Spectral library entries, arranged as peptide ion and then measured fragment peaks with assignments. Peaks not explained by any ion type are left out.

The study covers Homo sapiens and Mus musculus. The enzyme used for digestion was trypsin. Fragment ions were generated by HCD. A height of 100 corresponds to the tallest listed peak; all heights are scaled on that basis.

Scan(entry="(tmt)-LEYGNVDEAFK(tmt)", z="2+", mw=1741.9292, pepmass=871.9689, msms={1400.687: (6, "y10"), 1367.664: (4, "b10"), 1271.643: (7, "y9"), 1220.592: (11, "b9"), 1149.558: (13, "b8"), 1121.557: (4, "a8"), 1108.573: (11, "y8"), 1020.517: (25, "b7"), 937.514: (5, "y6"), 905.488: (7, "b6"), 877.495: (4, "a6"), 863.456: (8, "precursor-NH3^2+"), 862.962: (4, "precursor-H2O^2+"), 838.449: (11, "y5"), 806.423: (20, "b5"), 778.428: (6, "a5"), 723.422: (23, "y4"), 705.409: (5, "y4-H2O"), 692.381: (6, "b4"), 635.359: (9, "b3"), 607.364: (7, "a3"), 594.381: (16, "y3"), 523.343: (16, "y2"), 472.296: (36, "b2"), 460.259: (4, "y6-H2O^2+"), 444.302: (12, "a2"), 376.275: (36, "y1"), 343.254: (23, "b1"), 316.115: (2, "int(DEA)"), 315.259: (17, "a1"), 230.170: (100, "intact tag")})
Estimated probability: 0.99